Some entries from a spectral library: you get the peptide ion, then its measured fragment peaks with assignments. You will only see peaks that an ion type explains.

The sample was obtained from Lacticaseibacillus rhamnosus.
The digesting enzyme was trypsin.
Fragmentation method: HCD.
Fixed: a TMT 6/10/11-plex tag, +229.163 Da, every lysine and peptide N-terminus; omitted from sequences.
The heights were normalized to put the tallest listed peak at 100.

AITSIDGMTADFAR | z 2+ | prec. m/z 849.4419
120.08 , 10 [imm F]
175.12 , 35 [y1]
229.13 , 11 [y2-NH3]
230.17 , 46 [tag ion]
246.16 , 7 [y2]
273.21 , 24 [a1]
288.12 , 6 [int(TAD)]
301.21 , 68 [b1]
376.20 , 5 [y3-NH3]
386.30 , 18 [a2]
393.22 , 100 [y3]
414.29 , 46 [b2]
515.34 , 20 [b3]
579.29 , 5 [y5]
602.37 , 23 [b4]
715.46 , 15 [b5]
830.48 , 61 [b6]
840.44 , 22 [precursor-H2O 2+]
868.40 , 97 [y8]
887.50 , 19 [b7]
983.43 , 16 [y9]
1018.54 , 13 [b8]
1096.51 , 11 [y10]
1119.59 , 7 [b9]
1183.54 , 16 [y11]
1284.59 , 42 [y12]
1305.66 , 40 [b11]
1397.67 , 23 [y13]
Probability correct: 99%

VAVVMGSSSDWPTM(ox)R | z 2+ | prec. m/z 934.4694
175.12 , 5 [y1]
230.17 , 24 [tag ion]
301.24 , 15 [a1]
329.24 , 22 [b1]
400.28 , 17 [b2]
456.26 , 8 [y4-CH4SO]
471.35 , 4 [a3]
499.34 , 28 [b3]
598.41 , 23 [b4]
642.34 , 40 [y5-CH4SO]
706.33 , 19 [y5]
729.45 , 10 [b5]
902.47 , 73 [precursor-CH4SO 2+]
902.97 , 100 [precursor-CH4SO 2+ isotope]
1075.48 , 5 [y10-CH4SO]
1162.60 , 28 [b10]
1206.52 , 11 [y11-CH4SO]
1305.59 , 8 [y12-CH4SO]
1404.65 , 7 [y13-CH4SO]
1475.69 , 12 [y14-CH4SO]
1476.70 , 14 [y14-CH4SO isotope]
Probability correct: 98%